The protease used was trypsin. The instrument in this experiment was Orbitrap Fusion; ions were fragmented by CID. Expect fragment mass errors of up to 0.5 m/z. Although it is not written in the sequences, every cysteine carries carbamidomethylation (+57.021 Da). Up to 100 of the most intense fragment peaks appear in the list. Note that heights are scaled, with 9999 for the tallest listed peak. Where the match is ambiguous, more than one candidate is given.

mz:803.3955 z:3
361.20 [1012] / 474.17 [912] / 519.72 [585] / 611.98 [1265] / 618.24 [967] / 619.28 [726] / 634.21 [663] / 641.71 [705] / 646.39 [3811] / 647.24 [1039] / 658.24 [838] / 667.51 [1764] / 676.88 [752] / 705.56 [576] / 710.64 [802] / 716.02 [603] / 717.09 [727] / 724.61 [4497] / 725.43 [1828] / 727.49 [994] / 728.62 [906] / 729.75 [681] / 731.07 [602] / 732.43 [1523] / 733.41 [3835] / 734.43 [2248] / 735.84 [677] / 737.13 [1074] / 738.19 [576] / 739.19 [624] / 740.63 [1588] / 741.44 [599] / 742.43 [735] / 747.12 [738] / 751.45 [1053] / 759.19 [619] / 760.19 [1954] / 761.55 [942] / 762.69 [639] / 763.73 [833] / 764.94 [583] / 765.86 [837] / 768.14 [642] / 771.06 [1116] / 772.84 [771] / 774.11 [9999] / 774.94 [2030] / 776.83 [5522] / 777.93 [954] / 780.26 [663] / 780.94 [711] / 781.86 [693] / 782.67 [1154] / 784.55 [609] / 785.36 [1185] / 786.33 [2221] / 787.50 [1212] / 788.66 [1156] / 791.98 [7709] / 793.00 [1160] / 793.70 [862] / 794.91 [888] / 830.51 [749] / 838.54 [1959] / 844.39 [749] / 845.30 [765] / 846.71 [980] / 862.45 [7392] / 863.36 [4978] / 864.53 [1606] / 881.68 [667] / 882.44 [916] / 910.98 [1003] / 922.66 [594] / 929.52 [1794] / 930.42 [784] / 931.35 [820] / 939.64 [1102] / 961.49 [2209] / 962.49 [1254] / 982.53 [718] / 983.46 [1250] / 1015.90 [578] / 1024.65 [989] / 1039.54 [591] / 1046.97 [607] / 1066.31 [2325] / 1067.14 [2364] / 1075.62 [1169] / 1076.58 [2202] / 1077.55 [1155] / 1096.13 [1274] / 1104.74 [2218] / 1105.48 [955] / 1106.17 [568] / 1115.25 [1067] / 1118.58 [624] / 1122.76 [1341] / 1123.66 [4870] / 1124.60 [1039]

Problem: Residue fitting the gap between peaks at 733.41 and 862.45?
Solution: The gap amounts to 129.04; the matching residue is glutamate (E) at residue mass 129.04.

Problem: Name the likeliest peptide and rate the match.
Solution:
#1 VTDESGKVLM(+15.99)EQNVESGDIWR 0.99

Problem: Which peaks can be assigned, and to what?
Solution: y2 361.20; y5 646.39; y5 iso1 647.24; b12(2+) 667.51; b13(2+) 724.61; y6 733.41; y6 iso1 734.43; y12(2+) 740.63; b14(2+) 774.11; b15(2+) 838.54; y7-H2O 844.39; y14(2+) 846.71; y7 862.45; y7 iso1 863.36; b9 929.52; b9 iso1 930.42; y8 961.49; y8 iso1 962.49; y17(2+) 982.53; b19(2+) 1024.65; y18(2+) 1046.97; y9 1075.62; b10 1076.58; b10 iso1 1077.55; y19(2+) 1104.74